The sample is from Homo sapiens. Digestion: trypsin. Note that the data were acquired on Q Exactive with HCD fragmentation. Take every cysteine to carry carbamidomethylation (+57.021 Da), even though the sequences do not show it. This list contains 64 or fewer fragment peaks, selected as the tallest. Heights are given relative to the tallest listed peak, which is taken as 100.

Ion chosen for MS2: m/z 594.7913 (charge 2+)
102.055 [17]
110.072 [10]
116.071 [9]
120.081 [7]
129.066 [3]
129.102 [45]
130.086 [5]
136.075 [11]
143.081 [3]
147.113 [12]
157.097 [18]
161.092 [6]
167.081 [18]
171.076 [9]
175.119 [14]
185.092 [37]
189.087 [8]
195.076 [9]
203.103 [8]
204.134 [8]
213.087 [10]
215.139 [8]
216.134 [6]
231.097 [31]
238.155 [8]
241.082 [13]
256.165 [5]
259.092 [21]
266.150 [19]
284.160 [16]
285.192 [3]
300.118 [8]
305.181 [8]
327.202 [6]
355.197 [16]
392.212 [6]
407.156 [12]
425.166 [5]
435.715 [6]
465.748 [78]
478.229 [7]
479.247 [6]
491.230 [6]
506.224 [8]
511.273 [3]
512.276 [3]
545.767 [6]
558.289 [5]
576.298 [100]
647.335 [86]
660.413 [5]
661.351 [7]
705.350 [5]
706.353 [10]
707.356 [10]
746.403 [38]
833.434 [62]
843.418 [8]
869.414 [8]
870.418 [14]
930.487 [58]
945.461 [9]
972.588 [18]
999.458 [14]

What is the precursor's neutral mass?
1187.568 Da, where the mass equals 2 times (m/z − 1.00728).

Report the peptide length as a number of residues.
The peptide has 12 residues.

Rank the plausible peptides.
EEPSVAPSSTGK
Confidence: firm

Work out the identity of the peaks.
| m/z | ion |
|---|---|
| 576.298 | y6 |
| 647.335 | y7 |
| 465.748 | y10++ |
| 833.434 | y9 |
| 930.487 | y10 |
| 129.102 | y1-H2O |
| 746.403 | y8 |
| 185.092 | internal PS |
| 231.097 | a2 |
| 259.092 | b2 |
| 266.150 | internal PSV-H2O |
| 167.081 | internal PS-H2O |
| 157.097 | internal PS-CO |
| 102.055 | a1 |
| 284.160 | internal PSV |
| 355.197 | internal PSVA |
| 241.082 | b2-H2O |
| 147.113 | y1 |
| 171.076 | internal ST-H2O |
| 204.134 | y2 |
| 189.087 | internal ST |
| 305.181 | y3 |
| 479.247 | y5 |
| 392.212 | y4 |
| 161.092 | internal ST-CO |
| 558.289 | y6-H2O |
| 130.086 | y1-NH3 |
| 425.166 | b4-H2O |

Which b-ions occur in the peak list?
b2.